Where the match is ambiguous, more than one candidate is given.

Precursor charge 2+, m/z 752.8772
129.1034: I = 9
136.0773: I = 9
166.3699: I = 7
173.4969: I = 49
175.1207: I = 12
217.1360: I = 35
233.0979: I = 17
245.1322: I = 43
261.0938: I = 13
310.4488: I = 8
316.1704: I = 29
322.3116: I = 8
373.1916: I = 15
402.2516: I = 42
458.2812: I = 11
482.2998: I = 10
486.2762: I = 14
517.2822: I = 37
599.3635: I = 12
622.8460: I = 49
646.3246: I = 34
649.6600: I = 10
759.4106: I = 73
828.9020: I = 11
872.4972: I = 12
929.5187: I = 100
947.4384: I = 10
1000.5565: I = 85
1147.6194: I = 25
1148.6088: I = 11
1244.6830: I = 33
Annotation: 175.1207 is y1 | 402.2516 is y4 | 517.2822 is y5 | 646.3246 is y6 | 759.4106 is y7 | 872.4972 is y8 | 929.5187 is y9 | 1000.5565 is y10 | 1147.6194 is y11 | 1244.6830 is y12 | 622.8460 is y12 2+ | 261.0938 is b2 | 233.0979 is a2 | 217.1360 is PF-CO internal | 245.1322 is PF internal | 316.1704 is PFA internal | 373.1916 is PFAG internal | 486.2762 is PFAGI internal | 599.3635 is PFAGIL internal
Candidate peptides: {"VC[Carboxymethyl]PFAGILEN[Deamidated]GAVR": "99%"}
Modifications: carboxymethylation on C2 and deamidation on N10
Theoretical neutral mass: 1503.7392 Da
Precursor mass error: +0.5 ppm
Explained intensity: 82%
Cleavages seen: 10 of 13
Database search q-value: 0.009

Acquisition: Peptides were generated by digestion with trypsin. Recorded on Orbitrap Fusion.